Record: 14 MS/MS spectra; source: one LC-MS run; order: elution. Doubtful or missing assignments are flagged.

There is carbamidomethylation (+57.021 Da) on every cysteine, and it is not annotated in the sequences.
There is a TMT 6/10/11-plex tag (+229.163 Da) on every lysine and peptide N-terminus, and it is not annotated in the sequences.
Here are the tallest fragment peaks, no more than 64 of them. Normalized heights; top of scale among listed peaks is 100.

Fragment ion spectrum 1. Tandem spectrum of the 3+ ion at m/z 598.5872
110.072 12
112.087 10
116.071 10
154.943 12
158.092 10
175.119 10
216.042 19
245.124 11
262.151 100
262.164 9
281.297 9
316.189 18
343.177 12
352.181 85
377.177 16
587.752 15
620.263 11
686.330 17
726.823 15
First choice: SRDDLY(ph)DQDDSR
Confidence: 0.90
Monoisotopic mass: 1792.7468 Da; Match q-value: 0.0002; From protein: Lipolysis-stimulated lipoprotein receptor (LSR, Q86X29); Residues whose order the peaks leave open: S1-D4, L5-D7, Q8-D9
Explained peaks: 175.119 y1; 262.151 y2; 377.177 y3; 620.263 y5; 352.181 b4^2; 587.752 b7^2; 158.092 y1-NH3; 245.124 y2-NH3; 686.330 b4-NH3; 343.177 b4-H2O^2; 112.087 R-NH3 immonium; 216.042 Y(ph) immonium

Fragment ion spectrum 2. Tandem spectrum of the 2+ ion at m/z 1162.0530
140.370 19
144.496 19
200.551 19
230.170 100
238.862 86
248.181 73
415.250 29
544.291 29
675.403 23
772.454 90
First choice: GQESEY(ph)GNITYPPAMK
Confidence: 0.60
Other possibilities: GQESEYGNITY(ph)PPAMK (confidence 0.20); GQES(ph)EYGNITYPPAMK (confidence 0.05)
The site of the modification is ambiguous.
From protein: Tyrosine-protein phosphatase non-receptor type 6 (PTPN6, P29350)
Explained peaks for the leading candidate: 675.403 y4; 772.454 y5; 415.250 b2; 544.291 b3; 230.170 whole tag

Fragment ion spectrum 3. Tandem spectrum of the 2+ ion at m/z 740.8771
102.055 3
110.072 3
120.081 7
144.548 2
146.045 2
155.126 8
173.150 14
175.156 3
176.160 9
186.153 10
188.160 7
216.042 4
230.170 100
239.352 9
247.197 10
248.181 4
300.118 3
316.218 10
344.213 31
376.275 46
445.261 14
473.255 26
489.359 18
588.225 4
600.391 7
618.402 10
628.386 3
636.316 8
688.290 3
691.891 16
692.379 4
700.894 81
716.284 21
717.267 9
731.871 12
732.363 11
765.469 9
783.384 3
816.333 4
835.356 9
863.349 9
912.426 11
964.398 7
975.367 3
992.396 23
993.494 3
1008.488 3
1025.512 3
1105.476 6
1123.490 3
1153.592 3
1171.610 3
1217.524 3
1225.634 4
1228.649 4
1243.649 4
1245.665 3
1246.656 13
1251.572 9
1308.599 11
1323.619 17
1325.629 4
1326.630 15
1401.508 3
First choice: NEY(ph)FELK
Confidence: 0.99
Monoisotopic mass: 1479.7416 Da; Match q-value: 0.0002; From protein: SLIT and NTRK-like protein 6 (SLITRK6, Q9H5Y7); Residues whose order the peaks leave open: none
Explained peaks: 376.275 y1; 489.359 y2; 618.402 y3; 765.469 y4; 344.213 b1; 473.255 b2; 716.284 b3; 863.349 b4; 992.396 b5; 1105.476 b6; 600.391 y3-H2O; 975.367 b5-NH3; 316.218 a1; 445.261 a2; 688.290 a3; 835.356 a4; 964.398 a5; 691.891 prec-H3PO4^2; 731.871 prec-H2O^2; 732.363 prec-NH3^2; 102.055 E immonium; 120.081 F immonium; 216.042 Y(ph) immonium; 230.170 whole tag

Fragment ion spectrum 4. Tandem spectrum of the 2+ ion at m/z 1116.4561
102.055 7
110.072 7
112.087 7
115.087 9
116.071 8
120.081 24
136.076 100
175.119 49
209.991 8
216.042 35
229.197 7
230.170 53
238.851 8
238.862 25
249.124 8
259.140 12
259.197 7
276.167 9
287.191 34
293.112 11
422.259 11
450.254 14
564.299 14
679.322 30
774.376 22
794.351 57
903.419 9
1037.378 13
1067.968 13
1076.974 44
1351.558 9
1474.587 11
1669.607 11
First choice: GYNDDY(ph)YEESYFTTR
Confidence: 0.98
Monoisotopic mass: 2230.8935 Da; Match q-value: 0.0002; From protein: Emerin (EMD, P50402); Residues whose order the peaks leave open: Y7-E8, S10-T13
Explained peaks: 175.119 y1; 276.167 y2; 774.376 y6; 903.419 y7; 287.191 b1; 450.254 b2; 564.299 b3; 679.322 b4; 794.351 b5; 1037.378 b6; 259.140 y2-NH3; 259.197 a1; 422.259 a2; 249.124 FT internal; 293.112 YE internal; 102.055 E immonium; 112.087 R-NH3 immonium; 120.081 F immonium; 136.076 Y immonium; 216.042 Y(ph) immonium; 230.170 whole tag

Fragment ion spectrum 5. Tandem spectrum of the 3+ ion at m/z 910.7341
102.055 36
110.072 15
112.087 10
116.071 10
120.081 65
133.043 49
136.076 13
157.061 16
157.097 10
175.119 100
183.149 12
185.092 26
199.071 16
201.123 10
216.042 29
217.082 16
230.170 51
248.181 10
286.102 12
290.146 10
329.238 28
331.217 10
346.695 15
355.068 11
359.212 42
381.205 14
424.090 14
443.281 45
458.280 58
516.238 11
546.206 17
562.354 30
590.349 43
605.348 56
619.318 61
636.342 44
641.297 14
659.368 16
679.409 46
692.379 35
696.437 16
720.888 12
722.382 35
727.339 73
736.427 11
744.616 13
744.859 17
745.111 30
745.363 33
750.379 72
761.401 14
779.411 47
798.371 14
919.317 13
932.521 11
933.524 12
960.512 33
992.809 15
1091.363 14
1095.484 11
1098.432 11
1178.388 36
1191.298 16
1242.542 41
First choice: VNFCPLPSEQCY(ph)QAPGGPEDR
Confidence: 0.95
Other possibilities: VNFCPLPS(ph)EQCYQAPGGPEDR (confidence 0.05)
The site of the modification is ambiguous.
Monoisotopic mass: 2729.1818 Da; From protein: Thyroid receptor-interacting protein 6 (TRIP6, Q15654); Residues whose order the peaks leave open: P5-L6, P7-Q13, P15-G17, P18-E19
Explained peaks for the leading candidate: 175.119 y1; 290.146 y2; 516.238 y4; 727.339 y7; 798.371 y8; 329.238 b1; 443.281 b2; 590.349 b3; 750.379 b4; 960.512 b6; 562.354 a3; 722.382 a4; 932.521 a6; 102.055 E immonium; 112.087 R-NH3 immonium; 120.081 F immonium; 133.043 C(cam) immonium; 136.076 Y immonium; 216.042 Y(ph) immonium; 230.170 whole tag; 933.524 a6+i

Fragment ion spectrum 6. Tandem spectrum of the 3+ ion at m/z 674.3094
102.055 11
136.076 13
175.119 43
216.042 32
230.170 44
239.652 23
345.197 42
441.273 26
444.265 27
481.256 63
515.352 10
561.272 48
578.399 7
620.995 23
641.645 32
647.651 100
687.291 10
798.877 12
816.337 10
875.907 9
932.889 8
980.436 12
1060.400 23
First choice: DVY(ph)EEDSY(ph)VKR
Confidence: 0.90
Other possibilities: DVY(ph)EEDS(ph)YVKR (confidence 0.05)
The site of the modification is ambiguous.
Monoisotopic mass: 2019.8998 Da; From protein: Proto-oncogene tyrosine-protein kinase receptor Ret (RET, P07949); Residues whose order the peaks leave open: E5-D6, S7-K10
Explained peaks for the leading candidate: 175.119 y1; 481.256 y5^2; 345.197 b1; 444.265 b2; 687.291 b3; 816.337 b4; 1060.400 b6; 515.352 y2-NH3; 641.645 prec-H3PO4^3; 102.055 E immonium; 136.076 Y immonium; 216.042 Y(ph) immonium; 230.170 whole tag

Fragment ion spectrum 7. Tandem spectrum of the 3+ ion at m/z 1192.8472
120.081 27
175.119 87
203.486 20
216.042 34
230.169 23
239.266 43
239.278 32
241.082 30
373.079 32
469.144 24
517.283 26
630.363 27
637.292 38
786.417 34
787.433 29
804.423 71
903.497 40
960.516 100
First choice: EGTLSSVGLSSVLGTEEEDEDEEY(ph)EYMNR
Confidence: 0.20
Other possibilities: EGTLSSVGLSSVLGTEEEDEDEEYEY(ph)MNR (confidence 0.20); EGTLSSVGLS(ph)SVLGTEEEDEDEEYEYMNR (confidence 0.10)
The site of the modification is ambiguous.
Explained peaks for the leading candidate: 175.119 y1; 517.283 b3; 630.363 b4; 804.423 b6; 903.497 b7; 960.516 b8; 786.417 b6-H2O; 373.079 EY(ph) internal; 216.042 Y(ph) immonium; 230.169 whole tag

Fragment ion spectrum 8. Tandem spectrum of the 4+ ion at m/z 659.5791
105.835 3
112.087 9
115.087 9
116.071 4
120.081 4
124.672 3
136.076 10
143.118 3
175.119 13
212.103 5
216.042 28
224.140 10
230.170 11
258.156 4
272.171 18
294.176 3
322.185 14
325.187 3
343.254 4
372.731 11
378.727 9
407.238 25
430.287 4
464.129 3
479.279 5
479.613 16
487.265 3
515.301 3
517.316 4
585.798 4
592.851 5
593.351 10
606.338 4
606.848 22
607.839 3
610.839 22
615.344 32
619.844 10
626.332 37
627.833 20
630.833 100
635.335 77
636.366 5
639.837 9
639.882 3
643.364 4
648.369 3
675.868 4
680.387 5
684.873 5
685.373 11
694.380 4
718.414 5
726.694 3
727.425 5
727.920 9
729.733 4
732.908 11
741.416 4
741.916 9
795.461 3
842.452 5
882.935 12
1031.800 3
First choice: LSSARPGGLGSSS(ph)LY(ph)GLGASRPR
Confidence: 0.55
Other possibilities: LSSARPGGLGSS(ph)SLY(ph)GLGASRPR (confidence 0.30); LSSARPGGLGS(ph)SSLY(ph)GLGASRPR (confidence 0.05)
The site of the modification is ambiguous.
From protein: Keratin, type II cytoskeletal 7 (KRT7, P08729)
Explained peaks for the leading candidate: 175.119 y1; 272.171 y2; 515.301 y4; 258.156 y4^2; 643.364 y6; 322.185 y6^2; 378.727 y7^2; 407.238 y8^2; 343.254 b1; 430.287 b2; 517.316 b3; 372.731 b5^2; 606.848 b11^2; 626.332 y6-NH3; 795.461 y8-H2O; 727.425 b5-NH3; 684.873 b13-H3PO4^2; 741.416 b14-H3PO4^2; 212.103 PGG internal; 325.187 PGGL internal; 112.087 R-NH3 immonium; 136.076 Y immonium; 216.042 Y(ph) immonium; 230.170 whole tag

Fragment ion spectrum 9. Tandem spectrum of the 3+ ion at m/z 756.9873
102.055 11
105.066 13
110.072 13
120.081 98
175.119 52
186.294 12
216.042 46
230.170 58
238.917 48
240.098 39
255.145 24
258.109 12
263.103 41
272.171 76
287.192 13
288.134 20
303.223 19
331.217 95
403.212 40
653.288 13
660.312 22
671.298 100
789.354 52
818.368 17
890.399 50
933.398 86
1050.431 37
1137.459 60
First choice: TPY(ph)FDAGASCTEQEMPR
Confidence: 0.99
Monoisotopic mass: 2267.9431 Da; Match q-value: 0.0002; From protein: Nectin-2 (NECTIN2, Q92692); Residues whose order the peaks leave open: P2-Y3, A6-A8, Q13-E14
Explained peaks: 175.119 y1; 272.171 y2; 403.212 y3; 660.312 y5; 789.354 y6; 890.399 y7; 1050.431 y8; 1137.459 y9; 331.217 b1; 671.298 b3; 818.368 b4; 933.398 b5; 255.145 y2-NH3; 653.288 b3-H2O; 303.223 a1; 240.098 EQ-H2O internal; 258.109 EQ internal; 263.103 FD internal; 102.055 E immonium; 120.081 F immonium; 216.042 Y(ph) immonium; 230.170 whole tag

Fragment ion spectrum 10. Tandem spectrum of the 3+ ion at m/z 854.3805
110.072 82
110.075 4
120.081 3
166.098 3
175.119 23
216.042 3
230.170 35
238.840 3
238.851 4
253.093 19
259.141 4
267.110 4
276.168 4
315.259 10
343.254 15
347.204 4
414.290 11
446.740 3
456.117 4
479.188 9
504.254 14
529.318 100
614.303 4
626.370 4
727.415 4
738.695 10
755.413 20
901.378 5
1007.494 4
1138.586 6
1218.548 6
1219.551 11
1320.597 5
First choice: IADPEHDHTGFLT(ph)EY(ph)VATR
Confidence: 0.75
Other possibilities: IADPEHDHT(ph)GFLT(ph)EYVATR (confidence 0.10); IADPEHDHT(ph)GFLTEY(ph)VATR (confidence 0.10)
The site of the modification is ambiguous.
From protein: Mitogen-activated protein kinase 3 (MAPK3, P27361)
Explained peaks for the leading candidate: 175.119 y1; 276.168 y2; 347.204 y3; 343.254 b1; 414.290 b2; 529.318 b3; 626.370 b4; 755.413 b5; 446.740 b6^2; 1007.494 b7; 504.254 b7^2; 259.141 y2-NH3; 901.378 y7-H3PO4; 1218.548 y10-H3PO4; 614.303 b9-H2O^2; 315.259 a1; 727.415 a5; 253.093 HD internal; 267.110 EH internal; 479.188 DPEH internal; 110.072 H immonium; 120.081 F immonium; 216.042 Y(ph) immonium; 230.170 whole tag

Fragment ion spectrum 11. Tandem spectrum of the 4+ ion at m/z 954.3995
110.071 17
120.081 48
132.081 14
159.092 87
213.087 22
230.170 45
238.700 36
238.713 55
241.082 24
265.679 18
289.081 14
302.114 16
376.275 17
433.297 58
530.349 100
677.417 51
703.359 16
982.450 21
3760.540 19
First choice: M(ox)AGFDGSAWDEEEEEPPDHQYY(ph)NDFPGK
Confidence: 0.30
Other possibilities: M(ox)AGFDGSAWDEEEEEPPDHQY(ph)YNDFPGK (confidence 0.30)
The site of the modification is ambiguous.
Explained peaks for the leading candidate: 376.275 y1; 433.297 y2; 530.349 y3; 265.679 y3^2; 677.417 y4; 982.450 b8; 703.359 b5-CH4SO; 213.087 PD internal; 302.114 WD internal; 110.071 H immonium; 120.081 F immonium; 159.092 W immonium; 230.170 whole tag

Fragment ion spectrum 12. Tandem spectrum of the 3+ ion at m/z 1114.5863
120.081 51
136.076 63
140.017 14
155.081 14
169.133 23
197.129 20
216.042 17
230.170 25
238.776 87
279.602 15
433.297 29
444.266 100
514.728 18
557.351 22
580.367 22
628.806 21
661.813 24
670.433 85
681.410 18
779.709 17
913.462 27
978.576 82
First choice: VDLIY(ph)QNTTAMTIYENLAPVTTFGK
Confidence: 0.85
Monoisotopic mass: 3340.7072 Da; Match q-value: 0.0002; From protein: Receptor-type tyrosine-protein phosphatase eta (PTPRJ, Q12913); Residues whose order the peaks leave open: V1-D2, Q6-A18, P19-T21, G24-K25
Explained peaks: 433.297 y2; 580.367 y3; 681.410 y4; 978.576 y7; 444.266 b2; 557.351 b3; 670.433 b4; 913.462 b5; 169.133 PV-CO internal; 197.129 PV internal; 120.081 F immonium; 136.076 Y immonium; 216.042 Y(ph) immonium; 230.170 whole tag

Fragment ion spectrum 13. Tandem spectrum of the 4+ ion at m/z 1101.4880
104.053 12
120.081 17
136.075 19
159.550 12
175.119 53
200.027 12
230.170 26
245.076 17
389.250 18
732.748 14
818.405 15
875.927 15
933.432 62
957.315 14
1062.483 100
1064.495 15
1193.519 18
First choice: SPTSSEDEMAQSFSDYSVGSESDSSKEETIY(ph)DTIR
Confidence: 0.30
Other possibilities: SPTSSEDEMAQSFSDYSVGSESDSSKEET(ph)IYDTIR (confidence 0.10); SPTSSEDEMAQSFSDYSVGSESDS(ph)SKEETIYDTIR (confidence 0.05); SPTSSEDEMAQSFSDYSVGSESDSS(ph)KEETIYDTIR (confidence 0.05)
The site of the modification is ambiguous.
Explained peaks for the leading candidate: 175.119 y1; 389.250 y3; 875.927 y12^2; 818.405 b6; 933.432 b7; 1062.483 b8; 1193.519 b9; 245.076 ED internal; 104.053 M immonium; 120.081 F immonium; 136.075 Y immonium; 230.170 whole tag

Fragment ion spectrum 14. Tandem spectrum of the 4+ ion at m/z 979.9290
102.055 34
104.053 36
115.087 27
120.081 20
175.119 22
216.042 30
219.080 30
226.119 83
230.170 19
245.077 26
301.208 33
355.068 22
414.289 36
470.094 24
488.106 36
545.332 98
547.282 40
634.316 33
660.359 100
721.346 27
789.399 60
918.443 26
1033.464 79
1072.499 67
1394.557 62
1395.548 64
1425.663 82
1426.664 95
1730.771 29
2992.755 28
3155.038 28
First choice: ALMDEEDMDDVVDADEY(ph)LIPQQGFFSSPSTSR
Confidence: 0.90
Monoisotopic mass: 3915.6947 Da; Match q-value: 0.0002; From protein: Epidermal growth factor receptor (EGFR, P00533); Residues whose order the peaks leave open: M8-D10, V11-I19, P20-Q22, G23-F25, P28-S31
Explained peaks: 175.119 y1; 547.282 y5; 634.316 y6; 721.346 y7; 1072.499 y10; 1425.663 y13; 301.208 b1; 414.289 b2; 545.332 b3; 660.359 b4; 789.399 b5; 918.443 b6; 1033.464 b7; 1394.557 b10; 226.119 PQ internal; 245.077 DE internal; 470.094 DEY(ph)-H2O internal; 488.106 DEY(ph) internal; 102.055 E immonium; 104.053 M immonium; 120.081 F immonium; 216.042 Y(ph) immonium; 230.170 whole tag; 1395.548 b10+i; 1426.664 y13+i

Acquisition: Derived from Homo sapiens. Recorded for this sample: material: epithelial cells; health: HER2-positive breast cancer; extract: phosphotyrosine immunoprecipitation and IMAC phosphopeptide enrichment. Protein cleavage by trypsin. Data were collected with HCD fragmentation on Q Exactive.